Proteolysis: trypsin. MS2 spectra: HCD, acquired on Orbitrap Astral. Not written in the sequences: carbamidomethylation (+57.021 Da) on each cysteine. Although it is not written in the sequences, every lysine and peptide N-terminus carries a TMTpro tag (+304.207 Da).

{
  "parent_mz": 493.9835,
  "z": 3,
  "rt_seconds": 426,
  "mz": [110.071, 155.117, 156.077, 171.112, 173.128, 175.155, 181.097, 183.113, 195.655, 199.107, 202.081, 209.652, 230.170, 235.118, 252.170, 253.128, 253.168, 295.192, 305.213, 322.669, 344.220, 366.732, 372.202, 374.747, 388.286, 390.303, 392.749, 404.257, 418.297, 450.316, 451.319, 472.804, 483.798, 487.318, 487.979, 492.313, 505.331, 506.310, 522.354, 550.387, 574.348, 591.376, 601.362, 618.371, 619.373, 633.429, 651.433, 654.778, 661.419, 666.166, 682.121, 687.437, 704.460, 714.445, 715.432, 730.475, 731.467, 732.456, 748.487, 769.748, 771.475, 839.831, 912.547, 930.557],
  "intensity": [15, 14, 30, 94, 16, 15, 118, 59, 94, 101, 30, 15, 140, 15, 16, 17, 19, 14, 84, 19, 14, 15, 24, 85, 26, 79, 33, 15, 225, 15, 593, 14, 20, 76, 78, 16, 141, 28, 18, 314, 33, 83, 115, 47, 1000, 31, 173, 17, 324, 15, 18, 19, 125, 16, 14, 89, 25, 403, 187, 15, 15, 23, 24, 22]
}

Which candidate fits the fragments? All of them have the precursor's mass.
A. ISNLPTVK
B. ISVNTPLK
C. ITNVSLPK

Candidate A. For the b and y ions, the match counts are 10 for A, 3 for B and 5 for C.

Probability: 0.99
Ions assigned:
619.37 → b(3)
451.32 → y(1)
732.46 → b(4)
550.39 → y(2)
418.30 → b(1)
748.49 → y(4)
651.43 → y(3)
505.33 → b(2)
704.46 → a(4)
181.10 → int PT-H2O
601.36 → b(3)-H2O
199.11 → int PT
171.11 → int PT-CO
730.48 → y(4)-H2O
374.75 → y(4)(2+)
305.21 → whole tag
591.38 → a(3)
390.30 → a(1)
487.98 → parent-H2O(3+)
487.32 → b(2)-H2O
633.43 → y(3)-H2O
202.08 → int SN
731.47 → y(4)-NH3
912.55 → b(6)-H2O
930.56 → b(6)
714.45 → b(4)-H2O
715.43 → b(4)-NH3